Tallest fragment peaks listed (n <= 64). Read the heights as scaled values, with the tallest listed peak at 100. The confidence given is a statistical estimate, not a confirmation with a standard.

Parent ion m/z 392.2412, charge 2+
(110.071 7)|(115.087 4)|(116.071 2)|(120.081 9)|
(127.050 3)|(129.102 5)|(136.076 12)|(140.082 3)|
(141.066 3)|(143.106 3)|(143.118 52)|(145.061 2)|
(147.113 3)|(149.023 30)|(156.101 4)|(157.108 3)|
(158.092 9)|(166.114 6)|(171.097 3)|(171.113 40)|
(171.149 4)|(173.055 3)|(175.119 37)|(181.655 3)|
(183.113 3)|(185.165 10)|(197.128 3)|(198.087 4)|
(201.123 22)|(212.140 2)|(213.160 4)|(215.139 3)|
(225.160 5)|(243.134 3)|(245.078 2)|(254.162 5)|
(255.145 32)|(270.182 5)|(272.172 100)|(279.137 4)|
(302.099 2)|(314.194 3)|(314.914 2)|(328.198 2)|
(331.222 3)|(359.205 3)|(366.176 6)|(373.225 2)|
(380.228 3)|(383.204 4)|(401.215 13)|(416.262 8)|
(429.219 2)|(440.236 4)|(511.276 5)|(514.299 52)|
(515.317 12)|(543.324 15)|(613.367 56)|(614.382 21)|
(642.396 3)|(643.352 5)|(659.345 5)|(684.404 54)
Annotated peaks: a2 (143.118); y1-H2O (157.108); y1-NH3 (158.092); b2 (171.113); y1 (175.119); int VL-CO (185.165); int VL (213.160); int LE-CO (215.139); int LE (243.134); y2-H2O (254.162); y2-NH3 (255.145); b3 (270.182); y2 (272.172); y3-H2O (383.204); y3 (401.215); y4 (514.299); y5 (613.367); y6 (684.404)
Peptide call: VAVLEPR 0.99
Chemical formula: C35H62N10O10
Backbone bonds with an ion: 6 of 6
Protein match: Conserved protein (Rv3256c, O05899)
Neutral mass: 782.468 Da
Order not fixed by the main ion series: none

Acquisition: The biological material was derived from Mycobacterium tuberculosis H37Rv. Proteolytic enzyme: trypsin. Run on Orbitrap Eclipse.